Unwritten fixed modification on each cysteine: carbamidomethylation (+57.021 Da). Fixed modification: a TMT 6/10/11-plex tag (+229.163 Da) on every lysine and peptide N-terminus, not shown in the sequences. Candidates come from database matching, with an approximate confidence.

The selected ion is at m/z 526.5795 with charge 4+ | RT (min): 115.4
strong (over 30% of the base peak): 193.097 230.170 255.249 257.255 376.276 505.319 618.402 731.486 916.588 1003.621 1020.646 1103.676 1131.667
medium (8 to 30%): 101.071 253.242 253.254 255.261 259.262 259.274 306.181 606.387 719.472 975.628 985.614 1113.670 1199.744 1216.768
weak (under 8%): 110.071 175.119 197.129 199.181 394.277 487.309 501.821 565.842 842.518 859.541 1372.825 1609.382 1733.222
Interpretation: KISESQIQLLEK [very strong]
Mods: only the fixed ones; Formula: C86[13C]12H170N19[15N]3O27; Explained intensity: 62%; Bonds covered: 9 of 11; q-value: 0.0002; Species: Mytilus galloprovincialis; Order not shown by the fragments: K1-S3
Interpreted peaks: b6 (1131.667) | y2 (505.319) | a6 (1103.676) | y3 (618.402) | y1 (376.276) | b5 (1003.621) | b4 (916.588) | y4 (731.486) | intact tag (230.170) | imm(Q) (101.071) | b5-H2O (985.614) | a5 (975.628) | b6-H2O (1113.670) | b8 (1372.825) | y2-H2O (487.309) | b3^2 (394.277) | y5 (859.541) | y5-NH3 (842.518)

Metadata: The sample material stems from Mytilus galloprovincialis. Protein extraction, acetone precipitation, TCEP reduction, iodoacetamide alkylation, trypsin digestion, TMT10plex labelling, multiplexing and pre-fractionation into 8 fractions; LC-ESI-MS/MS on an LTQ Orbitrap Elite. Experimental condition: material: oocytes; multiplexed conditions: seawater control, DMSO 1.5 M, ethylene glycol 1.5 M, each cryoprotectant with flash freezing or monitored slow freezing; fraction: 5. Proteins were proteolysed with trypsin. These spectra were measured on LTQ Orbitrap Elite.